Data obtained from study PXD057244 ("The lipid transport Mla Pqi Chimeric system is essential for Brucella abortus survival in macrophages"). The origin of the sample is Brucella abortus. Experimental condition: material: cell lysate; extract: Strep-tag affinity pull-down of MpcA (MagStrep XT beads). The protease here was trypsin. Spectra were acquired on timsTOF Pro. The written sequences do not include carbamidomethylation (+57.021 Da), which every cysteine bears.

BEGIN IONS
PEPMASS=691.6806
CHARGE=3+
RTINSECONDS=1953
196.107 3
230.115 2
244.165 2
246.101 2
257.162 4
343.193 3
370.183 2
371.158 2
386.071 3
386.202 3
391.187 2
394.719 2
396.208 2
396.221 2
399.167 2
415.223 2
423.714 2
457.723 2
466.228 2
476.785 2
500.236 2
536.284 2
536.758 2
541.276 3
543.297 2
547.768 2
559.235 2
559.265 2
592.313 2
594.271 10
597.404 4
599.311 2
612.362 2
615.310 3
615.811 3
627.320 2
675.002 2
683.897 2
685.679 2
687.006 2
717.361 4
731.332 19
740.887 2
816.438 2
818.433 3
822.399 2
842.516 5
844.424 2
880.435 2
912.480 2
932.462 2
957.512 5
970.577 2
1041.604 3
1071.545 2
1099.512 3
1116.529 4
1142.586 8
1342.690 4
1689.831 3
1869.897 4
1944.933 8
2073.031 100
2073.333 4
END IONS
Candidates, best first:
  KGEAPFSVDANLLHSSSEGK, probability 0.99
Elemental formula: C89H141N25O32 | Explained intensity: 66% | Cleavages seen: 11 of 19 | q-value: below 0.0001 | Source protein: Argininosuccinate synthase (argG, Q57FU2) | Species: Brucella abortus | Observed mass: 2072.020 Da | Order taken from the database: G2-A4, P5-S7, S15-E18, G19-K20
Assigned peaks: 2073.031 [p]; 731.332 [y_7]; 594.271 [y_6]; 1944.933 [y_19]; 1142.586 [y_11]; 957.512 [y_9]; 717.361 [b_7]; 1342.690 [b_13]; 1869.897 [b_18]; 1116.529 [b_11]; 386.202 [b_4]; 615.811 [b_12²⁺ 13C]; 1099.512 [b_11-NH3]; 615.310 [b_12²⁺]; 685.679 [p-H2O³⁺]; 457.723 [b_9-NH3²⁺]; 466.228 [b_9²⁺]; 1071.545 [y_10]; 844.424 [y_8]; 536.284 [y_10²⁺]; 816.438 [b_8]